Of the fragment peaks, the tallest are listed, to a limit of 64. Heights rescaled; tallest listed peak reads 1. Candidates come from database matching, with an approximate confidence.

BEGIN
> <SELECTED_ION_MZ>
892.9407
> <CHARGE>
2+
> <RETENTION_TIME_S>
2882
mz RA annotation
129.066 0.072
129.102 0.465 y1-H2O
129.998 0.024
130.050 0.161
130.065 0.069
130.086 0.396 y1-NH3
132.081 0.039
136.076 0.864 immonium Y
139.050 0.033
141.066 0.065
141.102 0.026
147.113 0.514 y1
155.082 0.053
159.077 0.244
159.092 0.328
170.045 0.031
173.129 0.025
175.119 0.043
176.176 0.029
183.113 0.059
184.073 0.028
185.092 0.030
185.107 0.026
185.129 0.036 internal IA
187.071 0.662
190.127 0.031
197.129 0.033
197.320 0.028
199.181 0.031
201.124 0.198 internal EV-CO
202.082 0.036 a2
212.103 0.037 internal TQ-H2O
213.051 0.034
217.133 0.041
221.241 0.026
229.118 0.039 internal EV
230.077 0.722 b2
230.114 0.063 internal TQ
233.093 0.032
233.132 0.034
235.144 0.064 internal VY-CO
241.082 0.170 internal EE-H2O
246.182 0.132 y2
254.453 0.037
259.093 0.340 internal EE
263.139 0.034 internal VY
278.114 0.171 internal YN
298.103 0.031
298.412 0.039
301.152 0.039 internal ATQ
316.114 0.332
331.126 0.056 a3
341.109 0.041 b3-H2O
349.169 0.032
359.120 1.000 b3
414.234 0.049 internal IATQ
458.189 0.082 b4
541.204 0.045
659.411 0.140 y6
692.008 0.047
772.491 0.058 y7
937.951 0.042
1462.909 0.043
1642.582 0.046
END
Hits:
  (carb)-GEEVYNYDIATQLVK	85%
Mods: carbamylation on the N-terminus | Formula: C79H121N19O28 | Calculated mass: 1783.8628 Da | Precursor mass error: +2.2 ppm | Intensity explained: 65% | Backbone bonds with an ion: 7 of 14 | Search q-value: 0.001 | Measured neutral mass: 1783.867 Da | Residues whose order the peaks leave open: G1-E2, Y5-D8, A10-L13

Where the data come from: Proteins were digested with trypsin. Run on Q Exactive, fragmented with HCD.